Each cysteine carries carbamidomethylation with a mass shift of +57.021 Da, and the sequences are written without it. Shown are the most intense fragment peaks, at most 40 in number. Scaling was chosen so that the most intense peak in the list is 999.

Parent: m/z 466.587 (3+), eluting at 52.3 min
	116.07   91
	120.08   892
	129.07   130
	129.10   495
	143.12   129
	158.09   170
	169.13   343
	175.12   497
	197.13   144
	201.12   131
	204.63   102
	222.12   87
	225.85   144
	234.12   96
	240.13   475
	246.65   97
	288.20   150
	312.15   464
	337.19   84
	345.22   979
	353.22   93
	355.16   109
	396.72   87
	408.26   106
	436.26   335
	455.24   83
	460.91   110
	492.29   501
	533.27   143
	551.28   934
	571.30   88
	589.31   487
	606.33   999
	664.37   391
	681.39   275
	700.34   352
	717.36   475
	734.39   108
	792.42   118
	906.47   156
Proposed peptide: [Glu->pyro-Glu]-EKPVDLQNFGLR, 0.70
Neutral mass: 1396.739 Da
Annotated peaks: 120.08 is imm(F) | 158.09 is y1-NH3 | 169.13 is int. PV-CO | 175.12 is y1 | 197.13 is int. PV | 222.12 is b2-H2O | 240.13 is b2 | 246.65 is y4²⁺ | 288.20 is y2 | 312.15 is int. PVD | 337.19 is b3 | 345.22 is y3 | 396.72 is b7²⁺ | 408.26 is a4 | 436.26 is b4 | 460.91 is precursor-NH3³⁺ | 492.29 is y4 | 533.27 is b5-H2O | 551.28 is b5 | 571.30 is y10-NH3²⁺ | 589.31 is y5-NH3 | 606.33 is y5 | 664.37 is b6 | 717.36 is y6-NH3 | 734.39 is y6 | 906.47 is b8

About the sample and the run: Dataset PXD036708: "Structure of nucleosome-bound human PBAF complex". The sample was sourced from Homo sapiens. Recorded for this sample: strain: Expi293F; material: purified recombinant PBAF complex bound to acetylated nucleosome; treatment: DSS cross-linking with ADP-BeF3. Protease: trypsin. The peptide ions were fragmented by HCD; the mass spectrometer was Q Exactive.